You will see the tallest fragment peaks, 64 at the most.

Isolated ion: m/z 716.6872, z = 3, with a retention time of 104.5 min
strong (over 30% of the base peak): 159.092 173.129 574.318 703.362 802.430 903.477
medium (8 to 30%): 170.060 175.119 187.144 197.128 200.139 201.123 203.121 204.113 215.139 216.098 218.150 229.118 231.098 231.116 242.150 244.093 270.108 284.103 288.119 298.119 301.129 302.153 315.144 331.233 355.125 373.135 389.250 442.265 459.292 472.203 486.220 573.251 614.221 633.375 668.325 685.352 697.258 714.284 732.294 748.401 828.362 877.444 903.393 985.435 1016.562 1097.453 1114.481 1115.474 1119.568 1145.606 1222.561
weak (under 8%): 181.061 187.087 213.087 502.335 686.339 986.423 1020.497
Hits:
  WNTDNTLGTEITVEDQIAK [0.99]
PTMs: none; Calculated monoisotopic mass: 2147.0382 Da; Matched intensity: 71%; Backbone bonds with an ion: 11 of 18; Protein's organism: Dicentrarchus labrax; Stretches of unproven order: W1-N2, T3-T6, L7-T9, A18-K19
Annotated peaks: 903.477 (y8) | 802.430 (y7) | 159.092 (imm. W) | 703.362 (y6) | 574.318 (y5) | 215.139 (int(TL)) | 1016.562 (y9) | 201.123 (y2-NH3) | 218.150 (y2) | 284.103 (b2-NH3) | 373.135 (int(EDQ)) | 197.128 (int(TL-H2O)) | 714.284 (b6-H2O) | 244.093 (int(DQ)) | 301.129 (b2) | 459.292 (y4) | 355.125 (int(EDQ-H2O)) | 331.233 (y3) | 270.108 (int(GTE-H2O)) | 732.294 (b6) | 187.144 (int(TL-CO)) | 442.265 (y4-NH3) | 472.203 (int(VEDQ)) | 231.098 (int(TE)) | 1114.481 (b10-H2O) | 1145.606 (y10) | 229.118 (int(VE)) | 200.139 (y2-H2O) | 242.150 (int(QI)) | 216.098 (int(NT)) | 685.352 (y6-H2O) | 288.119 (int(GTE)) | 985.435 (b9-H2O) | 486.220 (int(EDQI)) | 614.221 (b5-NH3) | 213.087 (int(TE-H2O)) | 686.339 (y6-NH3) | 986.423 (b9-NH3)

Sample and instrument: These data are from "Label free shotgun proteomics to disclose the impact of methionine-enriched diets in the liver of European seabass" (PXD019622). This sample is of Dicentrarchus labrax origin. Digestion was done with trypsin. The measurements were made on Q Exactive.